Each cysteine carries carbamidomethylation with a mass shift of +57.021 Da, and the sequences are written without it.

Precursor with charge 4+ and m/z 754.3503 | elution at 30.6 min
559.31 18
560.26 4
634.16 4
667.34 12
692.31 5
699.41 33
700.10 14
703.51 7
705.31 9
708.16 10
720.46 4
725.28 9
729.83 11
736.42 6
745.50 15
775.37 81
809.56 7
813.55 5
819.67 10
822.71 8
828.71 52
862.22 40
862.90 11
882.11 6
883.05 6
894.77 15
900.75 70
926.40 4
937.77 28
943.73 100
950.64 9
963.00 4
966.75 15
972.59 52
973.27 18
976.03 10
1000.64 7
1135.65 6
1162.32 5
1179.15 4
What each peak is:
* 559.31 = y(5)
* 699.41 = y(13)²⁺
* 882.11 = y(16)²⁺
* 634.16 = y(17)³⁺
* 667.34 = y(18)³⁺
* 705.31 = y(19)³⁺
* 775.37 = y(21)³⁺
* 828.71 = y(22)³⁺
* 862.22 = y(23)³⁺
* 900.75 = y(24)³⁺
* 943.73 = y(25)³⁺
* 972.59 = y(26)³⁺
* 692.31 = b(6)
* 809.56 = b(14)²⁺
* 819.67 = b(22)³⁺
* 950.64 = y(17)²⁺ or b(17)²⁺
* 560.26 = y(5) iso1
Candidate sequences: {"VSEDTCPLNVHSYDPQGEGRVDPDLSK": "99%"}
PTMs: only the fixed ones; Elemental formula: C126H196N36O48S; Theoretical neutral mass: 3013.3723 Da; Error: -0.1 ppm; Explained intensity: 70%; Bond coverage: 12 of 26; Order taken from the database: P7-L8, S12-D14, P15-D22, P23-K27

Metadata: Mass spectrometer: Orbitrap Fusion ETD. Fragmentation method: CID. The fragment scans are low resolution (about ±0.5 m/z). No biological sample was used; the peptides were synthesised.